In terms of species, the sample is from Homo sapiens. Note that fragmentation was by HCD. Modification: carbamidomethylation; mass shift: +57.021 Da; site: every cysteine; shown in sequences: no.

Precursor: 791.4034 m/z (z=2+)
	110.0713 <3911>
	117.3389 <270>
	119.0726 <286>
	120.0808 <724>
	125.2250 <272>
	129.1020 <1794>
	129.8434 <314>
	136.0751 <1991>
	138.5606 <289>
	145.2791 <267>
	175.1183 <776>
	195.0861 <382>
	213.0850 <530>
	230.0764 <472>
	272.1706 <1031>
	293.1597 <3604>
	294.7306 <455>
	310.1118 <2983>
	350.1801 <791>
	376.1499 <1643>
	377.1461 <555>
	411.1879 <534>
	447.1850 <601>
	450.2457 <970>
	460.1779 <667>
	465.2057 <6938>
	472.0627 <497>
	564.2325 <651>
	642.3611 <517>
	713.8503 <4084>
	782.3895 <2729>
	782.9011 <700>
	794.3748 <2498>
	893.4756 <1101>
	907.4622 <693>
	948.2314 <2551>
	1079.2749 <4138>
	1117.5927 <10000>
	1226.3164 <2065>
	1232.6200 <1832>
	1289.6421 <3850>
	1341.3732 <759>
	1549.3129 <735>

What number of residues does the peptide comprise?
The peptide is 13 residues long.

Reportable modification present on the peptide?
Yes, acetylation on the N-terminus.

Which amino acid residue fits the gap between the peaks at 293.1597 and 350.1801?
Between the peaks lies a gap of 57.0204, matching glycine (G), for which the residue mass is 57.0215.

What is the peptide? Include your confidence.
- (+42.01)-LHGDPLLTQDFQR - firm, 99%

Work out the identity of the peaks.
immonium H 110.0713; immonium F 120.0808; y1 175.1183; internal-HG 195.0861; internal-DP 213.0850; b2 293.1597; internal-HGD 310.1118; b3 350.1801; y3 450.2457; b4 465.2057; y12(2+) 713.8503; precursor-H2O(2+) 782.3895; y6 794.3748; y7 907.4622; y9 1117.5927; y10 1232.6200; y11 1289.6421

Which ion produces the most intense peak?
The signal at m/z 1117.5927 is annotated y9: the last 9 residues (PLLTQDFQR), charge 1+.

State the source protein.
DDB1- and CUL4-associated factor 5 (DCAF5, Q96JK2), residues 23 to 35.